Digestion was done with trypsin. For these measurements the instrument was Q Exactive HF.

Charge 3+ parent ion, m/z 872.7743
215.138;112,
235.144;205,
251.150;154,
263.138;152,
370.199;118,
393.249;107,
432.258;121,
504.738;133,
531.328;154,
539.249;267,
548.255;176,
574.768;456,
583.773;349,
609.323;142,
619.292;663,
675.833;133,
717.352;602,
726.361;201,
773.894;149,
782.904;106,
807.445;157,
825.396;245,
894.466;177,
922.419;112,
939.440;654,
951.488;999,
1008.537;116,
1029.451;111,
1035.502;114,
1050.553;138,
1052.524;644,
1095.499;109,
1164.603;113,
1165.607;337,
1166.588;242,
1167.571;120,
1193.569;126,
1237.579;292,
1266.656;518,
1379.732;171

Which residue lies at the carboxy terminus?
K = lysine.

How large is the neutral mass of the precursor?
Take the m/z, subtract 1.00728, multiply what remains by 3, and you get 2615.301 Da.

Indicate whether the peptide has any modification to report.
Yes, it has oxidation on M5.

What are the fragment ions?
* 619.292 = b11²⁺
* 939.440 = y8
* 1052.524 = y9
* 717.352 = b13-H2O²⁺
* 1266.656 = y11
* 574.768 = b10-H2O²⁺
* 583.773 = b10²⁺
* 1165.607 = y10
* 1237.579 = b11
* 539.249 = b9-H2O²⁺
* 825.396 = y7
* 726.361 = b13²⁺
* 548.255 = b9²⁺
* 1379.732 = y12
* 251.150 = b2
* 773.894 = b14-H2O²⁺
* 609.323 = y5
* 675.833 = b12²⁺
* 504.738 = b8²⁺
* 370.199 = b3-H2O
* 1035.502 = y9-NH3
* 922.419 = y8-NH3
* 215.138 = internal IT
* 1095.499 = b9
* 393.249 = y3
* 782.904 = b14²⁺

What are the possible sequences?
* HIHPM(+15.99)TQFSAAITLLNSESEFVK	0.99

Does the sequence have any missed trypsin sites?
No missed cleavages.

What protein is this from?
Citrate synthase (A0A7M7QBU2), residues 160 to 182; the same sequence is also encoded elsewhere (other genes: 1).

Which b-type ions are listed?
b2, b8, b9, b10, b11, b12, b13 and b14.

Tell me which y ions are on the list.
y3, y5, y7, y8, y9, y10, y11 and y12.